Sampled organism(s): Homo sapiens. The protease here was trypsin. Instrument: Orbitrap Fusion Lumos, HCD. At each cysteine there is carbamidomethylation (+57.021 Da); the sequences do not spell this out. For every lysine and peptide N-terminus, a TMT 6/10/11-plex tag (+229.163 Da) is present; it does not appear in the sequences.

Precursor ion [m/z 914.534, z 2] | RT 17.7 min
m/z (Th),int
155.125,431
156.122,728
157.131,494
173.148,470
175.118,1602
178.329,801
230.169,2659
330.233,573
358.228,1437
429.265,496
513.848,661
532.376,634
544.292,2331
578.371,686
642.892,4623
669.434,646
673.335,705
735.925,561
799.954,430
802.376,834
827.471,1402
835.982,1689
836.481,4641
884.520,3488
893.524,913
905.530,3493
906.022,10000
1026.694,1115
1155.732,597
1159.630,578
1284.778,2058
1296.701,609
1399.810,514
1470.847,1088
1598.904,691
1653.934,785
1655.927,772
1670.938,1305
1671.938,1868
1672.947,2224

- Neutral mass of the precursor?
  1827.053 Da. Working: subtract the proton mass 1.00728 from the m/z, then multiply by 2.

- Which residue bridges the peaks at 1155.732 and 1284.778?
  The spacing of 129.046 matches glutamate (E), whose residue mass is 129.043.

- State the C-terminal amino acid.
  R, arginine.

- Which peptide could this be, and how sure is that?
  QADEEKHKR - 99%

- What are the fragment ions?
  y1 (175.118) | tag ion (230.169) | a1 (330.233) | b1 (358.228) | b2 (429.265) | y4++ (513.848) | y2 (532.376) | b3 (544.292) | y5++ (578.371) | y6++ (642.892) | y3 (669.434) | b4 (673.335) | y8++ (735.925) | b5 (802.376) | b8++ (827.471) | parent-H2O++ (905.530) | parent-NH3++ (906.022) | y4 (1026.694) | y5 (1155.732) | b6 (1159.630) | y6 (1284.778) | b7 (1296.701) | y7 (1399.810) | y8 (1470.847) | b8 (1653.934)

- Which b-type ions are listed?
  b1, b2, b3, b4, b5, b6, b7 and b8.

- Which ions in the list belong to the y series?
  y1, y2, y3, y4, y5, y6, y7 and y8.

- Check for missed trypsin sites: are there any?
  Cleavage was missed after K6 and K8, for a total of 2.

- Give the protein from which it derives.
  Exportin-1 (XPO1, O14980), residues 1044 to 1052.